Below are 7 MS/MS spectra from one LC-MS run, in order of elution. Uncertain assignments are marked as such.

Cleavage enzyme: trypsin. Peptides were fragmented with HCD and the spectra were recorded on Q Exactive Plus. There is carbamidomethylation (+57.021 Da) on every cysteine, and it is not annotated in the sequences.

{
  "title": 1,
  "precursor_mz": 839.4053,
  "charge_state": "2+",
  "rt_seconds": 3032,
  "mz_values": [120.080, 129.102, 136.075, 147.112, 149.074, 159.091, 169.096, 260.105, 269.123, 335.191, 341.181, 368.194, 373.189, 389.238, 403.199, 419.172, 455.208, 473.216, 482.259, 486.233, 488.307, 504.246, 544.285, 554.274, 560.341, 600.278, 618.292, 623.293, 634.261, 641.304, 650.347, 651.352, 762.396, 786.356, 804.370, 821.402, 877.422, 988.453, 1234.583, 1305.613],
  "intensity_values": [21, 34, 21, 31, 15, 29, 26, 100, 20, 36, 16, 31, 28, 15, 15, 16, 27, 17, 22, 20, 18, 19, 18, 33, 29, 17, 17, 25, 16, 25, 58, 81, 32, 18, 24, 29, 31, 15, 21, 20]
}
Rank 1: MQIATQQN[Deamidated]SN[Deamidated]TAQLK, probability 0.70 or MQIATQQN[Deamidated]SNTAQ[Deamidated]LK, probability 0.30
The doubt is over which residue is modified.
Interpreted peaks (first sequence): {"y1-H2O": 129.102, "y1": 147.112, "b2": 260.105, "b3": 373.189, "y5": 560.341, "y7": 762.396, "y8": 877.422, "y9-NH3": 988.453, "y11": 1234.583, "y12": 1305.613}

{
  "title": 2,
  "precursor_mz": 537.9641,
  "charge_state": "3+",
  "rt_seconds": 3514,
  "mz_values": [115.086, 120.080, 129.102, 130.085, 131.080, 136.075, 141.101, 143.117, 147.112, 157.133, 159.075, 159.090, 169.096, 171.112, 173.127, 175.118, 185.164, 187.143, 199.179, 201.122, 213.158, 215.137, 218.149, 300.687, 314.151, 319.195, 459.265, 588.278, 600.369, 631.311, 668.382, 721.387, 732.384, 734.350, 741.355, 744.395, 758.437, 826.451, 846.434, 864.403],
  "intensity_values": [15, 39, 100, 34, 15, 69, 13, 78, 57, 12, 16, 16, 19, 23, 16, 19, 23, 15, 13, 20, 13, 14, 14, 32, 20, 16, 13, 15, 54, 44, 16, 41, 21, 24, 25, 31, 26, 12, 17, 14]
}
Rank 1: GIN[Deamidated]RQGGGLSAPALTAK, probability 0.50 or GINRQ[Deamidated]GGGLSAPALTAK, probability 0.40 or another sequence or form, probability 0.10
The doubt is over which residue is modified.
Interpreted peaks (first sequence): {"y1-H2O": 129.102, "y1-NH3": 130.085, "a2": 143.117, "y1": 147.112, "b2": 171.112, "y2-NH3": 201.122, "y2": 218.149, "y6++": 300.687, "y3": 319.195, "y6": 600.369, "y15++": 721.387, "b8": 741.355, "y8": 758.437}

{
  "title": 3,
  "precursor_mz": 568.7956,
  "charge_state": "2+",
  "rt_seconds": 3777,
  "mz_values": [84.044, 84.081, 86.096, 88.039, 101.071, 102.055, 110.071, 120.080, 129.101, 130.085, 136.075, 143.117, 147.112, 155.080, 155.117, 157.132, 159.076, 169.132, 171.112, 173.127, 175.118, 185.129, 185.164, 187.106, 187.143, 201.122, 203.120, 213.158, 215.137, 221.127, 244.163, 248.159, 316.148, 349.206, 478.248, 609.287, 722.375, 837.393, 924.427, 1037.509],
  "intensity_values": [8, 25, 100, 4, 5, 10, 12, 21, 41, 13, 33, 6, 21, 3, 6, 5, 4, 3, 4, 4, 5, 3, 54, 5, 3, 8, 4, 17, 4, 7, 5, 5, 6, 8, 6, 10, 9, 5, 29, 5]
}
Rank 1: VLSN[Deamidated]IMETTK, probability 0.99
Formula: C48H85N11O18S
Calculated monoisotopic mass: 1135.5795 Da
Interpreted peaks: {"imm E-H2O": 84.044, "imm K-NH3": 84.081, "imm L/I": 86.096, "imm E": 102.055, "y1-H2O": 129.101, "y1-NH3": 130.085, "y1": 147.112, "internal-LS-CO": 173.127, "a2": 185.164, "internal-LS": 201.122, "b2": 213.158, "y2": 248.159, "internal-LSN[Deamidated]": 316.148, "y3": 349.206, "y4": 478.248, "y5": 609.287, "y6": 722.375, "y7": 837.393, "y8": 924.427, "y9": 1037.509}

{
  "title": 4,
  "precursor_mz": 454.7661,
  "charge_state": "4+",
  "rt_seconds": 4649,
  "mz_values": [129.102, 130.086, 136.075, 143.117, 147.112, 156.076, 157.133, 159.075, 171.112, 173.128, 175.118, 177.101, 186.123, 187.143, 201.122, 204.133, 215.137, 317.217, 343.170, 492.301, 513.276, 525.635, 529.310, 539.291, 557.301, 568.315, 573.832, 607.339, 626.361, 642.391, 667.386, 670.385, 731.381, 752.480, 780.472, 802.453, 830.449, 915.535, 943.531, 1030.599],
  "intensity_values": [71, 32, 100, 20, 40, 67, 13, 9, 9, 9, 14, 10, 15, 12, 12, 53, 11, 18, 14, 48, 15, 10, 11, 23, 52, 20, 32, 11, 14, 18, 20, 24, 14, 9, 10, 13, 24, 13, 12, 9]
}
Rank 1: N[Deamidated]ARITIYSARPGVVIGK, probability 0.90
Formula: C81H138N24O23
Calculated monoisotopic mass: 1815.0367 Da
Interpreted peaks: {"y1-H2O": 129.102, "y1-NH3": 130.086, "imm Y": 136.075, "internal-IG-CO": 143.117, "y1": 147.112, "a2": 159.075, "internal-IG": 171.112, "y2-H2O": 186.123, "internal-IT-CO": 187.143, "y2": 204.133, "internal-IT": 215.137, "y3": 317.217, "b3": 343.170, "y10++": 492.301, "a5": 529.310, "b5-H2O": 539.291, "b5": 557.301, "y11++": 573.832, "a6": 642.391, "b6": 670.385}

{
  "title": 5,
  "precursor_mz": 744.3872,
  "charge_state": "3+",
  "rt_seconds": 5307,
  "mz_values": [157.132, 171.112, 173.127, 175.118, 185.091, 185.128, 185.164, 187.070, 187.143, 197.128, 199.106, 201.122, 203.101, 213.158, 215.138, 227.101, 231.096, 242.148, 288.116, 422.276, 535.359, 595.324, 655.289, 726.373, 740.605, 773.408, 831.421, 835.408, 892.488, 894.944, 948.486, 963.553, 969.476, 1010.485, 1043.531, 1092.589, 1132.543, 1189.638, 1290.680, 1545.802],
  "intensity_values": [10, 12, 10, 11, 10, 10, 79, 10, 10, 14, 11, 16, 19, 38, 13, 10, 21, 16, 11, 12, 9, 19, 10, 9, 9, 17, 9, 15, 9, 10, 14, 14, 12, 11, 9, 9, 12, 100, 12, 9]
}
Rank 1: VITEGAN[Deamidated]GPTTPEADEILFKK, probability 0.90
Formula: C99H159N23O35
Calculated monoisotopic mass: 2230.1369 Da
Interpreted peaks: {"internal-PT-CO": 171.112, "internal-TT-H2O": 185.091, "a2": 185.164, "internal-EG": 187.070, "internal-IT-CO": 187.143, "internal-IT-H2O": 197.128, "internal-PT": 199.106, "internal-TT": 203.101, "b2": 213.158, "internal-IT": 215.138, "internal-PE": 227.101, "internal-TE": 231.096, "internal-TEG": 288.116, "y3": 422.276, "y4": 535.359, "y10++": 595.324, "internal-PEADEI": 655.289, "y14++": 773.408, "y17++": 894.944, "y8": 963.553, "y9": 1092.589, "y10": 1189.638, "y11": 1290.680, "y14": 1545.802}

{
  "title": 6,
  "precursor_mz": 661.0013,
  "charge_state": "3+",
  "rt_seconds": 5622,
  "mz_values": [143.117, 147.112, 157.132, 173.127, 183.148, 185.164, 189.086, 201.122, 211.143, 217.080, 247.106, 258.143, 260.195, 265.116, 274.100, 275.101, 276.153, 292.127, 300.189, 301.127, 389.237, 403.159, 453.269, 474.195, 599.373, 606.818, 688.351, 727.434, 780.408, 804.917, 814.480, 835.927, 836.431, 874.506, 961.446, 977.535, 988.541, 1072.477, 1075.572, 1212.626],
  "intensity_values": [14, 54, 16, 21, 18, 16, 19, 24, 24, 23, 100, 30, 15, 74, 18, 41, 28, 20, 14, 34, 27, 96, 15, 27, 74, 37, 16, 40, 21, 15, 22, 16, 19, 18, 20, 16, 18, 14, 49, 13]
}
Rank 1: EYQALYHSNFGAPLLEK as its M+1 isotope, probability 0.99
Formula: C92H134N22O27
Calculated monoisotopic mass: 1978.9789 Da
Interpreted peaks: {"y1": 147.112, "internal-PL-CO": 183.148, "internal-PL": 211.143, "y2-H2O": 258.143, "a2": 265.116, "b2-H2O": 275.101, "y2": 276.153, "internal-YQ": 292.127, "y5++": 300.189, "internal-YH": 301.127, "y3": 389.237, "b3-H2O": 403.159, "internal-PLLE": 453.269, "b4-H2O": 474.195, "y5": 599.373, "y11++": 606.818, "y12++": 688.351, "y7": 727.434, "y14++": 780.408, "y15-NH3++": 835.927, "y15-NH3++ iso1": 836.431, "y8": 874.506, "y9": 988.541, "y10": 1075.572, "y11": 1212.626}

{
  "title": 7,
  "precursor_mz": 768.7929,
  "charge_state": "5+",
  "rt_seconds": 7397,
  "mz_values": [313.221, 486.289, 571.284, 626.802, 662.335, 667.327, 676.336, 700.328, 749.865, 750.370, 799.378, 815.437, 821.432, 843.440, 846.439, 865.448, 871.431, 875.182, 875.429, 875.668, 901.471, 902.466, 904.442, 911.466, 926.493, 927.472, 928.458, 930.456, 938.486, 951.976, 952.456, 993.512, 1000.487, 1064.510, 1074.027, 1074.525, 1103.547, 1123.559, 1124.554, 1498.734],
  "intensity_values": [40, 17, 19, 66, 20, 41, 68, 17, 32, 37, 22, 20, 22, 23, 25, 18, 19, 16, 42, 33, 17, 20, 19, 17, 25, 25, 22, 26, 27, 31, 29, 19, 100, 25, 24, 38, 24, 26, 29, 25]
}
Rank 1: IGAVPIADYRVN[Deamidated]GHQVFPPDVLDDLAHQVMTSAYK as its M+2 isotope, probability 0.55 or another sequence or form, probability 0.45
Interpreted peaks: {"y18+++": 667.327, "y6": 700.328, "b16++": 846.439, "b17-NH3++": 911.466, "y8": 927.472, "y17++": 951.976, "y18++": 1000.487, "y9": 1064.510, "y19++": 1074.027, "b20++": 1074.525, "y20++": 1123.559}